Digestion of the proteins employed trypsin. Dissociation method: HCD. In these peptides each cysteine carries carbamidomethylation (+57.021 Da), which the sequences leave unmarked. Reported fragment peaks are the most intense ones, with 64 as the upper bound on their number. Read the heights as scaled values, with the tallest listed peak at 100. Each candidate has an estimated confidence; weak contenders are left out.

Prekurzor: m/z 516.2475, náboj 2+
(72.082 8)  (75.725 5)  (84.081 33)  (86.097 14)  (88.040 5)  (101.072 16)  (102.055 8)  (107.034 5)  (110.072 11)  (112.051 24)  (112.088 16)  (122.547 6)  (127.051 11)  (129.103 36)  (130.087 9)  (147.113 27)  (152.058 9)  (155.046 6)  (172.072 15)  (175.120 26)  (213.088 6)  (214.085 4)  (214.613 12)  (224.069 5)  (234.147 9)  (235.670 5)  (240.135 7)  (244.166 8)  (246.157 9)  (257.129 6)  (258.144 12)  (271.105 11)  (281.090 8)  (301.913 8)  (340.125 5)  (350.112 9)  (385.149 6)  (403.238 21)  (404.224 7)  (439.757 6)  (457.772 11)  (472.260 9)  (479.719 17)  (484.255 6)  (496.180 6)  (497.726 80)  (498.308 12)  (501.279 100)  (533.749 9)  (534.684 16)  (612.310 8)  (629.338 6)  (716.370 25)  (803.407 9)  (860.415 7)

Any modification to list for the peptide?
No modifications to list.

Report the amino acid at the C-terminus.
R (arginine).

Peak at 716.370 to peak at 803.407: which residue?
Difference 87.037, in line with serine (S) (residue mass 87.032).

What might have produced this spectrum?
GNGSSQPGTAR 0.99

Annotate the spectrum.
[(501.279, "y5"), (175.120, "y1"), (716.370, "y7"), (101.072, "Imm-Q"), (112.088, "Imm-R-NH3"), (172.072, "b2"), (246.157, "y2"), (803.407, "y8"), (612.310, "y6-NH3"), (404.224, "y4"), (155.046, "b2-NH3"), (629.338, "y6"), (484.255, "y5-NH3"), (385.149, "b5-H2O")]

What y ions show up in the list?
y1, y2, y4, y5, y6, y7 and y8.

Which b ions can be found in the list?
b2.

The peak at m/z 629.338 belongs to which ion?
m/z 629.338: y6, the last 6 residues (QPGTAR), charge 1+.

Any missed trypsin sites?
None present.